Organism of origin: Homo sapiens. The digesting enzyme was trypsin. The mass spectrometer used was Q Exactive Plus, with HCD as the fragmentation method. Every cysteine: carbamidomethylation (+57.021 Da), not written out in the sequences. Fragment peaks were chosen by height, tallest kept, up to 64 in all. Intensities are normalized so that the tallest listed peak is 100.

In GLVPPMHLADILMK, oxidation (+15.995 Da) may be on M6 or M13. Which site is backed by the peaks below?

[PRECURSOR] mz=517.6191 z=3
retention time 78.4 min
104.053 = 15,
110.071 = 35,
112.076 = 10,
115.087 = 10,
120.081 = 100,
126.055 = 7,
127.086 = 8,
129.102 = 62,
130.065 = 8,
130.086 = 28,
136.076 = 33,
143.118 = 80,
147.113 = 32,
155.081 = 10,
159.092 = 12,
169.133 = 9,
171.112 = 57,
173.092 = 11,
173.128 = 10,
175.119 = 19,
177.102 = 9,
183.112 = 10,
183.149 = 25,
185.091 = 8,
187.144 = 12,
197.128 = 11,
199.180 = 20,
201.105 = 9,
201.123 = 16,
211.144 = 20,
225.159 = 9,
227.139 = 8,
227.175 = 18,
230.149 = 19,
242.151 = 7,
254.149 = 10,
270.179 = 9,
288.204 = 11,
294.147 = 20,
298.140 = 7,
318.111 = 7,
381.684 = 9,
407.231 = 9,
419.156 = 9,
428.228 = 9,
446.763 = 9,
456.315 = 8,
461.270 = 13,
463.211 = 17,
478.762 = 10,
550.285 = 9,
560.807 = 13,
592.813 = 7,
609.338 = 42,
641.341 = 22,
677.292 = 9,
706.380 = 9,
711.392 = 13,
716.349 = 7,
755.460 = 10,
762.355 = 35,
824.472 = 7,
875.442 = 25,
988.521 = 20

GLVPPMHLADILM(+15.99)K, with M13 as the site. Putting the modification on M13 matches y2 at 294.147, y3 at 407.231 and y8 2+ at 478.762; putting it on M6 does not.

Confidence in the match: almost certain
Assigned peaks: 104.053: immonium M, 110.071: immonium H, 129.102: y1-H2O, 130.086: y1-NH3, 143.118: a2, 147.113: y1, 171.112: b2, 230.149: y2-CH4SO, 270.179: b3, 294.147: y2, 407.231: y3, 446.763: y8-CH4SO 2+, 456.315: y4-CH4SO, 463.211: internal PPMH, 478.762: y8 2+, 592.813: y10 2+, 609.338: y11-CH4SO 2+, 641.341: y11 2+, 706.380: y6, 755.460: y7-CH4SO